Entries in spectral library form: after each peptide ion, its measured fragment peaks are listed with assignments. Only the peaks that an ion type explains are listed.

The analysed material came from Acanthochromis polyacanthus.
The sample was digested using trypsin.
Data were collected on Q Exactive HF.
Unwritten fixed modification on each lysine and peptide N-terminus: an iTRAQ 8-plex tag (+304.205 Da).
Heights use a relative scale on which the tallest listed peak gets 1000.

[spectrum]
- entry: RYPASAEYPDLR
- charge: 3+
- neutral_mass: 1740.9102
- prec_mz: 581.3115
102.055 = 65 <imm(E)>
112.087 = 38 <imm(R-17)>
136.076 = 455 <imm(Y)>
158.093 = 51 <y1-17>
175.119 = 380 <y1>
231.159 = 44 <b1^2>
271.176 = 72 <y2-17>
288.203 = 1000 <y2>
305.210 = 144 <cleaved tag>
376.152 = 40 <internal YPD>
440.256 = 17 <b5^2>
475.769 = 30 <b6^2>
500.280 = 70 <y4>
540.292 = 66 <b7^2>
607.346 = 70 <b2-17>
663.346 = 62 <y5>
1079.576 = 105 <b7>
Confidence: 99%

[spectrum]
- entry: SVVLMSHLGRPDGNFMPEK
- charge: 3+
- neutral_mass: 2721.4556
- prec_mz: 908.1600
110.071 = 525 <imm(H)>
305.210 = 515 <cleaved tag>
392.242 = 913 <b1>
451.315 = 1000 <y1>
463.315 = 261 <a2>
473.299 = 327 <b2-18>
491.310 = 779 <b2>
562.382 = 113 <a3>
590.380 = 846 <b3>
677.412 = 984 <y3>
703.462 = 487 <b4>
798.942 = 253 <b12^2>
808.456 = 162 <y4>
834.508 = 221 <b5>
921.530 = 126 <b6>
944.984 = 117 <y14^2>
1023.538 = 142 <b16^2>
1067.035 = 101 <y16^2>
1126.582 = 412 <y7>
1166.100 = 97 <y18^2>
1338.662 = 144 <y9>
1596.880 = 91 <b12>
Confidence: 99%

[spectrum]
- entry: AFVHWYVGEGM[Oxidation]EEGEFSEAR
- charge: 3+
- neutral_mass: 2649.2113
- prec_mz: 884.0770
110.072 = 1000 <imm(H)>
136.076 = 88 <imm(Y)>
157.098 = 47 <internal VG>
159.092 = 894 <imm(W)>
175.119 = 195 <y1>
246.156 = 240 <y2>
296.151 = 47 <y5-18^2>
305.210 = 116 <cleaved tag>
322.154 = 128 <internal WY-28>
324.146 = 76 <internal HW>
350.150 = 80 <internal WY>
376.247 = 218 <b1>
380.225 = 637 <b4^2>
462.230 = 69 <y4>
473.262 = 330 <b5^2>
495.323 = 80 <a2>
523.315 = 383 <b2>
554.797 = 193 <b6^2>
594.391 = 122 <a3>
604.333 = 55 <b7^2>
609.299 = 146 <y5>
622.384 = 872 <b3>
731.447 = 121 <a4>
759.442 = 588 <b4>
795.362 = 246 <y7>
924.404 = 124 <y8>
945.523 = 78 <b5>
1053.448 = 110 <y9>
1108.597 = 63 <b6>
1136.484 = 50 <y10-64>
1193.504 = 179 <y11-64>
1257.509 = 67 <y11>
1322.556 = 44 <y12-64>
1379.573 = 267 <y13-64>
1443.567 = 79 <y13>
1478.638 = 118 <y14-64>
Confidence: 99%

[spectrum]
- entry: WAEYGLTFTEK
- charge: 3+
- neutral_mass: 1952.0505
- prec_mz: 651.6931
102.055 = 76 <imm(E)>
136.075 = 568 <imm(Y)>
159.091 = 285 <imm(W)>
305.211 = 274 <cleaved tag>
451.315 = 1000 <y1>
491.288 = 122 <b1>
562.319 = 165 <b2>
580.355 = 154 <y2>
681.408 = 252 <y3>
691.366 = 178 <b3>
828.477 = 74 <y4>
854.429 = 49 <b4>
911.451 = 254 <b5>
1024.550 = 52 <b6>
1107.563 = 63 <b7-18>
Confidence: 99%

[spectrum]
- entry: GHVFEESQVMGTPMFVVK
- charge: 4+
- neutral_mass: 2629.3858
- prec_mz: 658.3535
101.071 = 119 <imm(Q)>
104.053 = 223 <imm(M)>
110.072 = 181 <imm(H)>
131.082 = 52 <internal GT-28>
159.076 = 52 <internal GT>
201.106 = 370 <internal PM-28>
219.150 = 136 <internal VF-28>
229.100 = 410 <internal PM>
247.144 = 87 <internal VF>
272.107 = 89 <internal MGT-18>
277.119 = 51 <internal FE>
290.117 = 50 <internal MGT>
305.210 = 180 <cleaved tag>
362.233 = 88 <b1>
376.168 = 209 <internal PMF>
451.316 = 1000 <y1>
475.239 = 73 <internal PMFV>
499.291 = 214 <b2>
502.259 = 80 <b6^2>
536.769 = 77 <b7-18^2>
550.384 = 792 <y2>
598.360 = 193 <b3>
600.798 = 204 <b8-18^2>
609.805 = 208 <b8^2>
649.450 = 276 <y3>
745.430 = 89 <b4>
796.520 = 204 <y4>
874.469 = 69 <b5>
1003.512 = 81 <b6>
1024.612 = 78 <y6>
1090.534 = 57 <b7>
1218.600 = 75 <b8>
1317.672 = 83 <b9>
Confidence: 99%